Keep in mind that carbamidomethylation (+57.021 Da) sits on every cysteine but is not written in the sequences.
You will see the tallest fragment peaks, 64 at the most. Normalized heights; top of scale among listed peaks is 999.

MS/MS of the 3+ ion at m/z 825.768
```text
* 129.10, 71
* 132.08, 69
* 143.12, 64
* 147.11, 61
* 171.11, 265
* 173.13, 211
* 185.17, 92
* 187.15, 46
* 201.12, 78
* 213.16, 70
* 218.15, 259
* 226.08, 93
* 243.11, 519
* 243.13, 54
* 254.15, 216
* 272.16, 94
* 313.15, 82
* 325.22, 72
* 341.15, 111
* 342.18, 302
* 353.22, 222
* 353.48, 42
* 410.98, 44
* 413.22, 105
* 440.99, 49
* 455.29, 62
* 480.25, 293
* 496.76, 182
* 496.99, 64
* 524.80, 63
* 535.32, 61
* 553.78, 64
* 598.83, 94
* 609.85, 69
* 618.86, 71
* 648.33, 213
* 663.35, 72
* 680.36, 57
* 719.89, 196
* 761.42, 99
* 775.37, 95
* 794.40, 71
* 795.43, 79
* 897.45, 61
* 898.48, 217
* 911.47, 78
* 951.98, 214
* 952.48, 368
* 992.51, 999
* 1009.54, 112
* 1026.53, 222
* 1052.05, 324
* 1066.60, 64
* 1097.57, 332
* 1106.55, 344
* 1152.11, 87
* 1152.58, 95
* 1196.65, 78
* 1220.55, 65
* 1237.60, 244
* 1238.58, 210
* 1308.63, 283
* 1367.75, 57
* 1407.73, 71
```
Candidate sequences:
1. RLIGDAAKNQVAMNPTNTVFDAK isolated at M+1, 90%
Calculated monoisotopic mass: 2473.2747 Da
Backbone bonds with an ion: 9 of 22
Species: Homo sapiens
Measured neutral mass: 2474.282 Da (M+1 peak)
Order not shown by the fragments: R1-V11, P15-T16, T18-V19, F20-D21
Identified fragments: 129.10 y1-H2O+ | 147.11 y1+ | 201.12 y2-NH3+ | 218.15 y2+ | 313.15 internal NPT | 342.18 internal NQV | 413.22 internal NQVA | 480.25 y4+ | 496.76 y9++ | 553.78 y10++ | 680.36 y6+ | 794.40 y7+ | 951.98 y18-NH3++ | 952.48 y18-NH3++ isotope | 992.51 y9+ | 1106.55 y10+ | 1237.60 y11+ | 1308.63 y12+

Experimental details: In terms of species, the sample is from Homo sapiens. The experiment used HCD for fragmentation.